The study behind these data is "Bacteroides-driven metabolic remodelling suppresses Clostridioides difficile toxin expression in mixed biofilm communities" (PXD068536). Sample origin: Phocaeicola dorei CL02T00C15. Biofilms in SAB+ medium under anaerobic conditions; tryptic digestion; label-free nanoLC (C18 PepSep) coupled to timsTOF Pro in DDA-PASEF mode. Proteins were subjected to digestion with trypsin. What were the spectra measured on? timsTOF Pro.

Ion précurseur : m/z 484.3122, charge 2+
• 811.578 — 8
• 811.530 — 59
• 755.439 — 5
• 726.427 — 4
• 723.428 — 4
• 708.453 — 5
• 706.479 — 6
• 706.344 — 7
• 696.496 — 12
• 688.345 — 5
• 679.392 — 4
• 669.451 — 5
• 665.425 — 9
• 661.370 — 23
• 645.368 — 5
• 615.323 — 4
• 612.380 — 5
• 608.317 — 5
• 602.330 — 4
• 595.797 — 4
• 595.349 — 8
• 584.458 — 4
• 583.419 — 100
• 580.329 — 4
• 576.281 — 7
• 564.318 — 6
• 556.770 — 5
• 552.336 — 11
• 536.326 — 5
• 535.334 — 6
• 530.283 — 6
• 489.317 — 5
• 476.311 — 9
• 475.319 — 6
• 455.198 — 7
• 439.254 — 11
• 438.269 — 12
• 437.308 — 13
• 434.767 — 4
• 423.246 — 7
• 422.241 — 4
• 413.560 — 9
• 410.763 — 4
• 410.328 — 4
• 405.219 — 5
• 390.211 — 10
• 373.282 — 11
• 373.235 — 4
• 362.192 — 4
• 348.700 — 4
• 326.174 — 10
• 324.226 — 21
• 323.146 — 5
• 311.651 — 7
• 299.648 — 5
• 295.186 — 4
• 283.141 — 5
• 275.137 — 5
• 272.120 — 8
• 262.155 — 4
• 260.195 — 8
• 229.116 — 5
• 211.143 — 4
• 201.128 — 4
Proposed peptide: GVDIPILIK
P(correct): 99%
Could also be: n/a
Modifications: none
Monoisotopic mass: 966.6114 Da
Share of listed intensity explained: 43%
Bonds covered: 5 of 8
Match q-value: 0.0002
Precursor neutral mass: 966.610 Da
Peaks accounted for:
y2+	260.20
y3+	373.28
y5+	583.42
y6+	696.50
y7+	811.53
b3+	272.12
b6+	595.35
internal IPI	324.23
internal DIP	326.17
internal DIPI	439.25